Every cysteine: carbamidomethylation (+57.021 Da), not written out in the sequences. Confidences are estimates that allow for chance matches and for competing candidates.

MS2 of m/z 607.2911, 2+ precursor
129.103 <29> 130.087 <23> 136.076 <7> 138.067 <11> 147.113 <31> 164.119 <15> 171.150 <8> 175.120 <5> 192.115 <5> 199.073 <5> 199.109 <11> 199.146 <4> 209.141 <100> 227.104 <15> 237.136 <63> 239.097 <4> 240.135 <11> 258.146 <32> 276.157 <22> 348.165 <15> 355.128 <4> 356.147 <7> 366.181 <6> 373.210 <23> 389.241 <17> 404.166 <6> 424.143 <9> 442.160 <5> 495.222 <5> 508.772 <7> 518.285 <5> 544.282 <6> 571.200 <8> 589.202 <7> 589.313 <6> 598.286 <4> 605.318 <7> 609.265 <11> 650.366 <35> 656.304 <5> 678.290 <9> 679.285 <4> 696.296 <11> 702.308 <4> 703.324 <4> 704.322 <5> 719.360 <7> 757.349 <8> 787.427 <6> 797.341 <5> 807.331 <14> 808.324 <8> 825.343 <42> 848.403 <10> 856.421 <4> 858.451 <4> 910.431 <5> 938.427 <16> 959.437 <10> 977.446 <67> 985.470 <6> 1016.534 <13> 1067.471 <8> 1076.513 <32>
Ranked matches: {"HVEENSEIEK": "secure, 99%"}
PTMs: none
Formula: C50H80N14O21
Precursor mass error: +4.4 ppm
Peak assignments:
129.103 <29>[y1-H2O] 130.087 <23>[y1-NH3] 136.076 <7>[?] 138.067 <11>[?] 147.113 <31>[y1] 164.119 <15>[?] 171.150 <8>[?] 175.120 <5>[?] 192.115 <5>[?] 199.073 <5>[?] 199.109 <11>[?] 199.146 <4>[?] 209.141 <100>[a2] 227.104 <15>[?] 237.136 <63>[b2] 239.097 <4>[?] 240.135 <11>[?] 258.146 <32>[y2-H2O] 276.157 <22>[y2] 348.165 <15>[b3-H2O] 355.128 <4>[?] 356.147 <7>[?] 366.181 <6>[b3] 373.210 <23>[?] 389.241 <17>[y3] 404.166 <6>[b7-H2O++] 424.143 <9>[?] 442.160 <5>[?] 495.222 <5>[b4] 508.772 <7>[?] 518.285 <5>[y4] 544.282 <6>[?] 571.200 <8>[?] 589.202 <7>[?] 589.313 <6>[?] 598.286 <4>[precursor-H2O++] 605.318 <7>[y5] 609.265 <11>[b5] 650.366 <35>[?] 656.304 <5>[?] 678.290 <9>[b6-H2O] 679.285 <4>[?] 696.296 <11>[b6] 702.308 <4>[?] 703.324 <4>[?] 704.322 <5>[?] 719.360 <7>[y6] 757.349 <8>[?] 787.427 <6>[?] 797.341 <5>[a7] 807.331 <14>[b7-H2O] 808.324 <8>[?] 825.343 <42>[b7] 848.403 <10>[y7] 856.421 <4>[?] 858.451 <4>[?] 910.431 <5>[a8] 938.427 <16>[b8] 959.437 <10>[y8-H2O] 977.446 <67>[y8] 985.470 <6>[?] 1016.534 <13>[?] 1067.471 <8>[b9] 1076.513 <32>[y9]

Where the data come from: The biological material was derived from Arabidopsis thaliana. The sample: strain: Col-0; genotype: wild type; material: seedlings (cotyledons); treatment: lincomycin; time: 6 days after sowing; extract: soluble protein fraction. Proteolysis: trypsin. These spectra were measured on Q Exactive.